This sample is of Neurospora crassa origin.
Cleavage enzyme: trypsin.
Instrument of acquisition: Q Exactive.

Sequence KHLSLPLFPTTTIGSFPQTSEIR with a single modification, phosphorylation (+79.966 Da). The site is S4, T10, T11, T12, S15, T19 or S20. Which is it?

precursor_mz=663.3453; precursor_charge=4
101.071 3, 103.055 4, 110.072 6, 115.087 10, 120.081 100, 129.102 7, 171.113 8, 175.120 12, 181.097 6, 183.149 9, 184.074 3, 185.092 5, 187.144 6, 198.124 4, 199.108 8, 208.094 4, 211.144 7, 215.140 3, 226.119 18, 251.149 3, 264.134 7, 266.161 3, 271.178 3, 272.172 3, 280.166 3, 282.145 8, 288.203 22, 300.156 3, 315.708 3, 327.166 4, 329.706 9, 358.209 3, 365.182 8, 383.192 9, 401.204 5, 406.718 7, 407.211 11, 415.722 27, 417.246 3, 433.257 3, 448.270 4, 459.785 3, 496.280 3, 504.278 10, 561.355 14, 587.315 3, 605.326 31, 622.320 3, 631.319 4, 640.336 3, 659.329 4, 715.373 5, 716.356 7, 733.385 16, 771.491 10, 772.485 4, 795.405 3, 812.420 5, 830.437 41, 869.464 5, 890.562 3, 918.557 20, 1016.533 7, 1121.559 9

The site of modification is S4; the peptide is KHLS[Phospho]LPLFPTTTIGSFPQTSEIR. Take b5+ at 659.329, b7+ at 869.464 and b8+ at 1016.533: this evidence fits S4 and not T10. S4 fits b5+ at 659.329, b7+ at 869.464 and b8+ at 1016.533; the alternative, T11, fails to. b5+ at 659.329, b7+ at 869.464 and b8+ at 1016.533 will fit S4 but will not fit T12.

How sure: 99%
Fragment annotation: 175.120 (y1+), 288.203 (y2+), 417.246 (y3+), 504.278 (y4+), 605.326 (y5+), 733.385 (y6+), 830.437 (y7+), 415.722 (y7++), 1121.559 (y10+), 631.319 (y22++++), 266.161 (b2+), 659.329 (b5+), 869.464 (b7+), 1016.533 (b8+), 271.178 (y2-NH3+), 587.315 (y5-H2O+), 715.373 (y6-H2O+), 812.420 (y7-H2O+), 406.718 (y7-H2O++), 407.211 (y7-NH3++), 448.270 (b4-H3PO4+), 561.355 (b5-H3PO4+), 329.706 (b6-H3PO4++), 771.491 (b7-H3PO4+), 918.557 (b8-H3PO4+), 459.785 (b8-H3PO4++), 171.113 (internal IG), 181.097 (internal PT-H2O), 183.149 (internal LP-CO), 187.144 (internal TI-CO), 198.124 (internal PQ-CO), 199.108 (internal PT), 211.144 (internal LP), 215.140 (internal TI), 226.119 (internal PQ), 251.149 (internal HL), 282.145 (internal PTT-H2O), 300.156 (internal PTT), 327.166 (internal PQT), 401.204 (internal PTTT), 101.071 (immonium Q), 110.072 (immonium H), 120.081 (immonium F)